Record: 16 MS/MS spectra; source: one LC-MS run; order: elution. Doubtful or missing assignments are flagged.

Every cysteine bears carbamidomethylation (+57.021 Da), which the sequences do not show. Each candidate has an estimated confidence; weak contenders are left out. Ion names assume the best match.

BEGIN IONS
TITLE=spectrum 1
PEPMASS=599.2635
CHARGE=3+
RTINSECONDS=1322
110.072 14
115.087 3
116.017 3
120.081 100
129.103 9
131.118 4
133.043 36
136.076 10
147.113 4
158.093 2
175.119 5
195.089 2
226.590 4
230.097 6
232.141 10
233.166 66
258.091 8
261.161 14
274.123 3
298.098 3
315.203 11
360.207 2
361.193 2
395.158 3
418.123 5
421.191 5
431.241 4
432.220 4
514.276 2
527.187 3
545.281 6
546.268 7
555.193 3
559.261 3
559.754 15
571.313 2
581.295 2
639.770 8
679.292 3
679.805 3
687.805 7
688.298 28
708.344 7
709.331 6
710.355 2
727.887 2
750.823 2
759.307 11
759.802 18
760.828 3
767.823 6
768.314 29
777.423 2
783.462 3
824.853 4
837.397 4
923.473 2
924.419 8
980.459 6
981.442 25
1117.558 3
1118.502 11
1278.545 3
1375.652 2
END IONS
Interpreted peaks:
175.119	y1+ +R
232.141	y2+ +G
431.241	y4+ +AQ
546.268	y5+ +N(deam)
709.331	y6+ +Y
837.397	y7+ +Q
924.419	y8+ +S
981.442	y9+ +G
1118.502	y10+ +H
559.754	y10++
1278.545	y11+ +C
639.770	y11++
688.298	y12++ +P
768.314	y13++ +C
824.853	y14++ +L
261.161	b2+ +FL
421.191	b3+ +C
158.093	y1-NH3+
679.292	y12-H2O++
759.307	y13-H2O++
759.802	y13-NH3++
233.166	a2+
195.089	int(HG)
230.097	int(CP-CO)
258.091	int(CP)
274.123	int(LC)
298.098	int(CH)
418.123	int(CPC)
110.072	Imm-H
120.081	Imm-F
133.043	Imm-C(cam)
136.076	Imm-Y
Likeliest peptide: FLCPCHGSQYN(deam)AQGR 35%; else FLCPCHGSQ(deam)YNAQGR 35%; else FLCPCHGSQYNAQ(deam)GR 30%
The doubt is over which residue is modified.

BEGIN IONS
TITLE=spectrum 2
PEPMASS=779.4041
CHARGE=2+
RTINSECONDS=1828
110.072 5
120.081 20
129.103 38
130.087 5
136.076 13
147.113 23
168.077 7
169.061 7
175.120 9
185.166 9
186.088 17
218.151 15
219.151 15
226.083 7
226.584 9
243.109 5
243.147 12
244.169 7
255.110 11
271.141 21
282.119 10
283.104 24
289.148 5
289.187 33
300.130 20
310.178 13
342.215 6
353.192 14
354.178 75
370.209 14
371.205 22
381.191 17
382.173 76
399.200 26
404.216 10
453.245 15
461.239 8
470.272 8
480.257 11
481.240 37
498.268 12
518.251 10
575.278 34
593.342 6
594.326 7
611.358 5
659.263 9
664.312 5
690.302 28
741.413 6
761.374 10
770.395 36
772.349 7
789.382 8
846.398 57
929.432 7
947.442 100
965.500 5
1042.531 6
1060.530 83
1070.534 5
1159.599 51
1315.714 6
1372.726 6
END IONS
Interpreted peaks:
147.113	y1+ +K
218.151	y2+ +A
289.187	y3+ +A
404.216	y4+ +N(deam)
461.239	y5+ +G
518.251	y6+ +G
575.278	y7+ +G
690.302	y8+ +D
789.382	y9+ +V
846.398	y10+ +G
947.442	y11+ +T
1060.530	y12+ +I
1159.599	y13+ +V
1372.726	y16+ +GGV
186.088	b2+ +QG
243.109	b3+ +G
300.130	b4+ +G
399.200	b5+ +V
498.268	b6+ +V
611.358	b7+ +I
129.103	y1-H2O+
130.087	y1-NH3+
772.349	y9-NH3+
929.432	y11-H2O+
1042.531	y12-H2O+
168.077	b2-H2O+
169.061	b2-NH3+
226.083	b3-NH3+
282.119	b4-H2O+
283.104	b4-NH3+
381.191	b5-H2O+
382.173	b5-NH3+
480.257	b6-H2O+
481.240	b6-NH3+
593.342	b7-H2O+
594.326	b7-NH3+
965.500	b11-H2O+
371.205	a5+
470.272	a6+
770.395	parent-H2O++
271.141	int(GGGV)
Likeliest peptide: QGGGVVITGVDGGGN(deam)AAK 99%

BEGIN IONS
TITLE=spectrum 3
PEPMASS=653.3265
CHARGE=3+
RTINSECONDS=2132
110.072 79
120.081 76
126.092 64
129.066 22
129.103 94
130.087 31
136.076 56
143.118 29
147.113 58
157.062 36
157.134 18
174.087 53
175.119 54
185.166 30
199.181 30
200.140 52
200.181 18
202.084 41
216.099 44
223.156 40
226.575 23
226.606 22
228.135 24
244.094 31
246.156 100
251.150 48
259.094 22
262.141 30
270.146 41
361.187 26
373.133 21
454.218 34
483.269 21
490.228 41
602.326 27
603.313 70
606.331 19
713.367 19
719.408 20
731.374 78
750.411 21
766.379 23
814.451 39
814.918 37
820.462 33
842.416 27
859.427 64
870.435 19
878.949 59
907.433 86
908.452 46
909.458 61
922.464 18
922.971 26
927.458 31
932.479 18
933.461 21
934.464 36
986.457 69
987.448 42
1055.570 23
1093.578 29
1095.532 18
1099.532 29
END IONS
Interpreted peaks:
175.119	y1+ +R
246.156	y2+ +A
361.187	y3+ +N(deam)
490.228	y4+ +E
603.313	y5+ +L
731.374	y6+ +Q
859.427	y7+ +Q
878.949	y15++
922.464	y16++ +S
202.084	b2+ +NS
986.457	b9+
1099.532	b10+ +I
713.367	y6-H2O+
842.416	y7-NH3+
870.435	y15-NH3++
174.087	a2+
922.971	y16++ iso1
Likeliest peptide: NSEELREGAIQQLEN(deam)AR 99%

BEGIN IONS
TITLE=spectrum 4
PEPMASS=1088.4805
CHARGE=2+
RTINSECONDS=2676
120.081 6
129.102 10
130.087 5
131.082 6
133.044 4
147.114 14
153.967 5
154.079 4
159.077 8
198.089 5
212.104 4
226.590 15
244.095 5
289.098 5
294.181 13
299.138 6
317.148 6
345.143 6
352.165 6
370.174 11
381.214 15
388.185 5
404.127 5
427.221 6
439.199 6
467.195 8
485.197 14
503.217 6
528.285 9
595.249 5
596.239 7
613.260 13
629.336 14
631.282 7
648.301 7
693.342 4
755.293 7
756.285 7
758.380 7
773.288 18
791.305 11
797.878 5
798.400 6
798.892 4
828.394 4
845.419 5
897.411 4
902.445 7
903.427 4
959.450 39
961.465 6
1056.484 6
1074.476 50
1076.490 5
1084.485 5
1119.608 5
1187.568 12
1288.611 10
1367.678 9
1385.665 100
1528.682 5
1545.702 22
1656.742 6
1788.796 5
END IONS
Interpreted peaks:
147.114	y1+ +K
294.181	y2+ +F
381.214	y3+ +S
528.285	y4+ +F
629.336	y5+ +T
758.380	y6+ +E
845.419	y7+ +S
902.445	y8+ +G
959.450	y9+ +G
1074.476	y10+ +D
1187.568	y11+ +I
1288.611	y12+ +T
1385.665	y13+ +P
693.342	y13++
1545.702	y14+ +C
1788.796	y16+ +N(deam)Q
159.077	b2+ +GT
317.148	b4+ +GT
388.185	b5+ +A
503.217	b6+ +N(deam)
631.282	b7+ +Q
791.305	b8+ +C
129.102	y1-H2O+
130.087	y1-NH3+
828.394	y7-NH3+
1056.484	y10-H2O+
1367.678	y13-H2O+
1528.682	y14-NH3+
1656.742	y15-NH3+
198.089	b3-H2O+
299.138	b4-H2O+
370.174	b5-H2O+
485.197	b6-H2O+
613.260	b7-H2O+
773.288	b8-H2O+
1084.485	b11-H2O+
131.082	a2+
244.095	int(N(deam)Q)
289.098	int(QC)
345.143	int(GTAN(deam))
404.127	int(N(deam)QC)
427.221	int(PTID)
120.081	Imm-F
133.044	Imm-C(cam)
Likeliest peptide: GTGTAN(deam)QCPTIDGGSETFSFK 90%; else GTGTANQ(deam)CPTIDGGSETFSFK 5%
The doubt is over which residue is modified.

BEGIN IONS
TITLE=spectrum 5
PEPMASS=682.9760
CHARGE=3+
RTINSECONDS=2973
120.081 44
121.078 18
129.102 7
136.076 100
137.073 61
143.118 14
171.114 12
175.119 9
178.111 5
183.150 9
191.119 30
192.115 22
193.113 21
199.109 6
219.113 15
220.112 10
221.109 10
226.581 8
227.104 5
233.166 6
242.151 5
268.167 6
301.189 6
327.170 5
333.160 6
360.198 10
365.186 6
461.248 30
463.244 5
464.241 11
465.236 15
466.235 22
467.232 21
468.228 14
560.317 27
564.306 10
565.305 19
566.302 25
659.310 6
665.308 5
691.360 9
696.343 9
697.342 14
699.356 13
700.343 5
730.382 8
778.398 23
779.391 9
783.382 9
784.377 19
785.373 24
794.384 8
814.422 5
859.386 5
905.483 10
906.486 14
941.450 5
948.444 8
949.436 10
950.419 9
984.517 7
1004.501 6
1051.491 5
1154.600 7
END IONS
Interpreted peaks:
175.119	y1+ +R
360.198	y3+ +AN
461.248	y4+ +T
560.317	y5+ +V
691.360	y6+ +M
778.398	y7+ +S
941.450	y8+ +Y
219.113	b2+ +AF
333.160	b3+ +N
191.119	a2+
120.081	Imm-F
136.076	Imm-Y
Likeliest peptide: AFNP(ox)TQ(deam)AEETYSMVTANR 50%; else AFNPTQAEETYSM(ox)VTANR via the M+1 peak 25%; else AFNPTQ(deam)AEETYSM(ox)VTANR 5%

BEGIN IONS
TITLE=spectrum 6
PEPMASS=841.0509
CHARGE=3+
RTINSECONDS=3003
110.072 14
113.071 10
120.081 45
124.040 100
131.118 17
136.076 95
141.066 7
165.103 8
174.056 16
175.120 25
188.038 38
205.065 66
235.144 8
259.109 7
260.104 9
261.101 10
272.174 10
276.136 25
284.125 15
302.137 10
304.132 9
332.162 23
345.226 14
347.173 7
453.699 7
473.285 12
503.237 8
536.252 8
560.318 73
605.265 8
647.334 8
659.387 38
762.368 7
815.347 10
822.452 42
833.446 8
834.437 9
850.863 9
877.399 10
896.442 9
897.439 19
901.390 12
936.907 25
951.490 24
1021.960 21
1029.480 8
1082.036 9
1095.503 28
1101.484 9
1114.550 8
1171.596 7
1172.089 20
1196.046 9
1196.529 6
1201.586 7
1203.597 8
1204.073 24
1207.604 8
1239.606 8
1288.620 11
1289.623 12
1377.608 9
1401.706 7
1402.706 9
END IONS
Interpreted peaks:
175.120	y1+ +R
647.334	y5+
762.368	y6+ +D
877.399	y7+ +D
1101.484	y9+ +SH
1377.608	y11+ +FE
815.347	y13++ +HD
850.863	y14++ +A
901.390	y15++ +T
936.907	y16++ +A
1021.960	y18++ +GI
1095.503	y19++ +F
332.162	b2+ +IW(diox)
536.252	b4+ +FG
110.072	Imm-H
120.081	Imm-F
Likeliest peptide: IW(diox)FGIATAHDFESHDDITEER 90%

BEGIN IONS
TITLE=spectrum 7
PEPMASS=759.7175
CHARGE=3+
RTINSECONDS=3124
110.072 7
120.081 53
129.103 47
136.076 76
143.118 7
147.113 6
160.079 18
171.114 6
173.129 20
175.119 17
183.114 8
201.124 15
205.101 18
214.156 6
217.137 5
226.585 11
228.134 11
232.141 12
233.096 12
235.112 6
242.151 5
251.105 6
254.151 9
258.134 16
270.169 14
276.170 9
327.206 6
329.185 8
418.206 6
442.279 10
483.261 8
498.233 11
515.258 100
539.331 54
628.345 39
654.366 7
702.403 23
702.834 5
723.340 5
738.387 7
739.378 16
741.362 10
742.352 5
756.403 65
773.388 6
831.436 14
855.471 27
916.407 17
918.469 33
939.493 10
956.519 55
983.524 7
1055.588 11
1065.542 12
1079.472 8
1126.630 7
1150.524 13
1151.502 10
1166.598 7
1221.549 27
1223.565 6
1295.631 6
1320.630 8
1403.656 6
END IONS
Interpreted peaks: no assignments
Likeliest peptide: no peptide assigned

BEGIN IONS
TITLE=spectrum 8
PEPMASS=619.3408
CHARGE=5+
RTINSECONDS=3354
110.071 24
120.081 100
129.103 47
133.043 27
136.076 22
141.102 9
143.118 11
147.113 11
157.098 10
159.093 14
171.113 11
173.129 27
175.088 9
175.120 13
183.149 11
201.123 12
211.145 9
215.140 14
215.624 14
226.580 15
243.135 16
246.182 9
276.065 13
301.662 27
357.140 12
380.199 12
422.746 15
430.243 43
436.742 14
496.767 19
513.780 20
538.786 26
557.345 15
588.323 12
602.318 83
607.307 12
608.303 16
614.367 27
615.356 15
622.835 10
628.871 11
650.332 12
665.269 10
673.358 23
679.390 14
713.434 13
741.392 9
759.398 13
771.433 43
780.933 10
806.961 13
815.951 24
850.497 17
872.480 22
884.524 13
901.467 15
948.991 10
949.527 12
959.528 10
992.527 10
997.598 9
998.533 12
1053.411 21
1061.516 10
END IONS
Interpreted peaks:
175.120	y1+ +R
430.243	y4+ +PAS
215.624	y4++
614.367	y6+ +AI
713.434	y7+ +V
850.497	y8+ +H
628.871	y12++
679.390	y13++ +T
815.951	y15++ +AW(ox)
959.528	y18++ +SSL
759.398	b7+
380.199	b7++
872.480	b8+ +L
436.742	b8++
538.786	b10++ +FG
588.323	b11++ +V
771.433	y14-H2O++
741.392	b7-H2O+
622.835	b12-H2O++
129.103	int(GV-CO)
143.118	int(GL-CO)
157.098	int(GV)
171.113	int(GL)
173.129	int(LS-CO)
183.149	int(IP-CO)
201.123	int(LS)
211.145	int(IP)
110.071	Imm-H
120.081	Imm-F
159.093	Imm-W
Likeliest peptide: LNHHLSGLFGVSSLAW(ox)TGHLVHVAIPASR 40%

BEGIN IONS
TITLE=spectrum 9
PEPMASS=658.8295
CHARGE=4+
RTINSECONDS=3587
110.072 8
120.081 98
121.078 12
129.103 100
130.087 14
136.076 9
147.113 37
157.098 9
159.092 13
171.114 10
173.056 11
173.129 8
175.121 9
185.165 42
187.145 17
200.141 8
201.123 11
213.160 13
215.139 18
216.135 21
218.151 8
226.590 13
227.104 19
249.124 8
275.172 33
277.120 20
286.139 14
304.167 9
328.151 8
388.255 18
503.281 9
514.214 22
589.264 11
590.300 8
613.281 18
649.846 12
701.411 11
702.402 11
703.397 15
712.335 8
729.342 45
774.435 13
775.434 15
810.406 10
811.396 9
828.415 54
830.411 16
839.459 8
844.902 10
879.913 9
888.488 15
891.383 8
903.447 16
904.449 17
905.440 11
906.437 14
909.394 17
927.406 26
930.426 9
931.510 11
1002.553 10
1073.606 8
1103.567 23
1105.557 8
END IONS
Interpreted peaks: no assignments
Likeliest peptide: none found

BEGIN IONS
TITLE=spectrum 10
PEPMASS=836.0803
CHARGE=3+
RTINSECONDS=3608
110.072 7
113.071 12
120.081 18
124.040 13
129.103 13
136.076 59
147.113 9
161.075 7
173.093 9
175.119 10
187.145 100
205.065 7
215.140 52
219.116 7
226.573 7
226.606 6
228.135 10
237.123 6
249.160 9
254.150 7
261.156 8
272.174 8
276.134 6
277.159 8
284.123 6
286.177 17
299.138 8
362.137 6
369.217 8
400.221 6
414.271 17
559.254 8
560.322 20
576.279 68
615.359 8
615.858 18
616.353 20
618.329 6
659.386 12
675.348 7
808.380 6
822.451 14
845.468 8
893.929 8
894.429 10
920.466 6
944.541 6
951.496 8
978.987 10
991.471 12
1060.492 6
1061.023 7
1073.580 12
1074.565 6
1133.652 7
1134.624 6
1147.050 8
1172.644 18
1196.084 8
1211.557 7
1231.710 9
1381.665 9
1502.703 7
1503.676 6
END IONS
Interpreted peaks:
147.113	y1+ +K
261.156	y2+ +N
576.279	y4+ +PW(diox)
675.348	y5+ +V
991.471	y8+ +GCV
1502.703	y12+
893.929	y15++ +NAV
978.987	y17++ +GI
215.140	b2+ +TL
286.177	b3+ +A
129.103	y1-H2O+
559.254	y4-NH3+
369.217	b4-H2O+
187.145	a2+
173.093	int(AT)
228.135	int(IN)
110.072	Imm-H
136.076	Imm-Y
894.429	y15++ iso1
Likeliest peptide: TLATYGINAVCTHLGCVVPW(diox)NK 90%

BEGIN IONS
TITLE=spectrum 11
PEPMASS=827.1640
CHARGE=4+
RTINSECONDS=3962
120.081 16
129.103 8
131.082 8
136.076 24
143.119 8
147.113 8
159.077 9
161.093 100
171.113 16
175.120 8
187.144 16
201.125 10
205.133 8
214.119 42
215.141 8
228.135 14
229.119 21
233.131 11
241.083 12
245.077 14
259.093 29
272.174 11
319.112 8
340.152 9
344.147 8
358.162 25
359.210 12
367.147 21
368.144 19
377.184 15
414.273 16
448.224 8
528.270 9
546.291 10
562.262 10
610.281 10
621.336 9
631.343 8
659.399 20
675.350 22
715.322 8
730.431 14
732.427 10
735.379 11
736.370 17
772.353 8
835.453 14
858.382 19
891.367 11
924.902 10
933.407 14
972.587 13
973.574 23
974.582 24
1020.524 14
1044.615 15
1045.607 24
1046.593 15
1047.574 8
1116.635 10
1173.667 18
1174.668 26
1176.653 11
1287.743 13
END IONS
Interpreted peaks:
175.120	y1+ +R
272.174	y2+ +P
359.210	y3+ +S
621.336	y5+ +YV
736.370	y6+ +N(deam)
1020.524	y9+ +NAV
159.077	b2+ +SA
891.367	b8+
131.082	a2+
136.076	Imm-Y
Likeliest peptide: SAEYMTHAPLGSLNSVGGVATEINAVN(deam)YVSPR 55%; else SAEYMTHAPLGSLNSVGGVATEIN(deam)AVNYVSPR 25%
The doubt is over which residue is modified.

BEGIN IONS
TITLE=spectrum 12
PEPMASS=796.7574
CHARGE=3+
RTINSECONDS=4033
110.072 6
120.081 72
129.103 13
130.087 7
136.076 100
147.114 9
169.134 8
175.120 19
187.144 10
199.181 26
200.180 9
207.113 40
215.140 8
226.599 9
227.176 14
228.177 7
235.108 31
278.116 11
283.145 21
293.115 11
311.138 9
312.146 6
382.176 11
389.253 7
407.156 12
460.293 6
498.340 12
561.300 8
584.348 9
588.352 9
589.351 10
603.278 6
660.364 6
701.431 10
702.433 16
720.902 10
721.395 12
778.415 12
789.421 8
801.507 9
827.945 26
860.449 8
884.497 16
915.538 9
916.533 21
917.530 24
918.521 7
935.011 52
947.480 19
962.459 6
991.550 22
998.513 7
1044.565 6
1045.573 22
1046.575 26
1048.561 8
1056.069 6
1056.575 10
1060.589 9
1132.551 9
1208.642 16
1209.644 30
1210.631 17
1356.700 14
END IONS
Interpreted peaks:
175.120	y1+ +R
498.340	y4+ +IIP
584.348	y10++
720.902	y13++ +ASN(deam)
778.415	y14++ +D
827.945	y15++ +V
884.497	y16++ +I
935.011	y17++ +T
991.550	y18++ +I
1056.069	y19++ +E
278.116	b3+ +GGY
407.156	b4+ +E
603.278	b6-H2O+
136.076	Imm-Y
1056.575	y19++ iso1
Likeliest peptide: GGYEITIVDASN(deam)GREVIDIIPR 85%

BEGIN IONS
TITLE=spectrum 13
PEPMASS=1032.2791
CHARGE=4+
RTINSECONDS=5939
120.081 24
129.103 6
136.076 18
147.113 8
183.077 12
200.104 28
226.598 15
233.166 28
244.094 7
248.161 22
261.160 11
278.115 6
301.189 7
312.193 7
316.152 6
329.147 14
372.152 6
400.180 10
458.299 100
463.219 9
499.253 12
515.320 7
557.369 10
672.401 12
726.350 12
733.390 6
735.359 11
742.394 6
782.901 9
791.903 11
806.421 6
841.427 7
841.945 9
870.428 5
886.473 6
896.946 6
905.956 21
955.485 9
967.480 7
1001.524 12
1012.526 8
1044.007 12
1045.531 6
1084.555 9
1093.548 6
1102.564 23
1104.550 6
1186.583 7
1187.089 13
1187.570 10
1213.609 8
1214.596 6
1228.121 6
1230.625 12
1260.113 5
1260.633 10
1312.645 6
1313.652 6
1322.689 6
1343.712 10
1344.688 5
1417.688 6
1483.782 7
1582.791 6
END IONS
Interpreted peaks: no assignments
Likeliest peptide: unknown

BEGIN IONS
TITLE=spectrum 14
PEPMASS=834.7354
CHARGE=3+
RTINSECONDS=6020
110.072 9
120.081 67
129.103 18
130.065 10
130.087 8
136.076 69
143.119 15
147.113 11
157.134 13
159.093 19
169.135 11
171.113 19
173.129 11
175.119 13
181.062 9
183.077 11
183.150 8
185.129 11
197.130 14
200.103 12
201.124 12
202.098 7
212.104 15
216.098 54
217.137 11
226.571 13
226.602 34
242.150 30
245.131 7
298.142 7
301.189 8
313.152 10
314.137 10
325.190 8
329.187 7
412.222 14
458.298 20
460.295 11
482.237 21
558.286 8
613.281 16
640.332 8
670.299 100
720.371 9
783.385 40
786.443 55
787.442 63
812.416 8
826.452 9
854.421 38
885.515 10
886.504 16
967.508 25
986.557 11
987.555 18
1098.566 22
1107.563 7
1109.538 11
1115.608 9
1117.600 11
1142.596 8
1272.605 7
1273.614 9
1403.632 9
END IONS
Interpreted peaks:
175.119	y1+ +R
482.237	y4+ +GSY
613.281	y5+ +M
670.299	y6+ +G
783.385	y7+ +L
854.421	y8+ +A
967.508	y9+ +L
171.113	b2+ +GL
242.150	b3+ +A
1109.538	b11+
1272.605	b12+ +Y
1403.632	b13+ +M
298.142	y5-H2O++
143.119	a2+
136.076	Imm-Y
1273.614	b12+ iso1
Likeliest peptide: GLAYSTMSQLGYMMLALGMGSYR via the M+1 peak 99%

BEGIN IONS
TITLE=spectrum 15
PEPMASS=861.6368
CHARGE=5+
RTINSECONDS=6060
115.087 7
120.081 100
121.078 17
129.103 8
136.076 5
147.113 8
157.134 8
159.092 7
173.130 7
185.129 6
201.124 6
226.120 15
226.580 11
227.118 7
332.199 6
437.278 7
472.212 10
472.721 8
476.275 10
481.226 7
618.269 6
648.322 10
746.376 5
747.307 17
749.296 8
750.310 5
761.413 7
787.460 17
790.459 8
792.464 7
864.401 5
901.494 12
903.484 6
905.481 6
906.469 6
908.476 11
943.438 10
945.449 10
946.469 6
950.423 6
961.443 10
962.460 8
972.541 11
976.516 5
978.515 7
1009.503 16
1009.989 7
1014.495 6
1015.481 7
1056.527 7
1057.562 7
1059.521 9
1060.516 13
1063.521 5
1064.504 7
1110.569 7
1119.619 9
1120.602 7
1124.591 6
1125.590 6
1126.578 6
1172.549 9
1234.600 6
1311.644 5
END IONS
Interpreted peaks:
147.113	y1+ +K
476.275	y4+ +TVE
787.460	y7+ +PTI
901.494	y8+ +N
972.541	y9+ +A
1119.619	y10+ +F
618.269	b5+
747.307	b6+ +E
961.443	b8+ +LT
481.226	b8++
1060.516	b9+ +V
129.103	y1-H2O+
943.438	b8-H2O+
120.081	Imm-F
Likeliest peptide: RNDTMELTVTDIEKLEQVFSDPQVLNFFANPTITVEK and a sodium ion in place of a proton (+21.982 Da), position not fixed by the fragments 40%

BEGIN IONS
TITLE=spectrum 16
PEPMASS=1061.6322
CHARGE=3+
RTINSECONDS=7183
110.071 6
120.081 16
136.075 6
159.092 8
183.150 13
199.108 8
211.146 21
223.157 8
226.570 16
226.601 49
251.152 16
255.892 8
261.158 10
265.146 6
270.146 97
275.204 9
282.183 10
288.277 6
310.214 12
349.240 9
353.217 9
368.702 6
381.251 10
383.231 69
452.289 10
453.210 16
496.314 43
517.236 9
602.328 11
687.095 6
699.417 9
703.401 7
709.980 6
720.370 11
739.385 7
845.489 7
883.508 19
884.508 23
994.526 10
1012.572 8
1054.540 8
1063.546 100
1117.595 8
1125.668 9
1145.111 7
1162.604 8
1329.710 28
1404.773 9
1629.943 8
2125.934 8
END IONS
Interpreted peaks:
261.158	y2+ +NK
602.328	y5+ +NQV
883.508	y8+ +PAI
199.108	b2+ +(fo)-GL
270.146	b3+ +A
383.231	b4+ +L
496.314	b5+ +L
994.526	y9-NH3+
282.183	int(PAI)
310.214	int(PIV)
353.217	int(PAIA)
381.251	int(IVPA)
452.289	int(ILQP)
136.075	Imm-Y
159.092	Imm-W
Likeliest peptide: (fo)-GLALLLPIVPAIAWVLYNILQPAINQVNK 40%

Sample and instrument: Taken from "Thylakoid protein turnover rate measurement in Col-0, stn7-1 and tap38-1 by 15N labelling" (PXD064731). Origin (species): Arabidopsis thaliana. Experimental condition: strain: Col-0; genotype: wild type; treatment: 15N metabolic labelling. Proteolytic enzyme: trypsin. Tandem mass spectra were obtained on Orbitrap Exploris 240 by means of HCD fragmentation.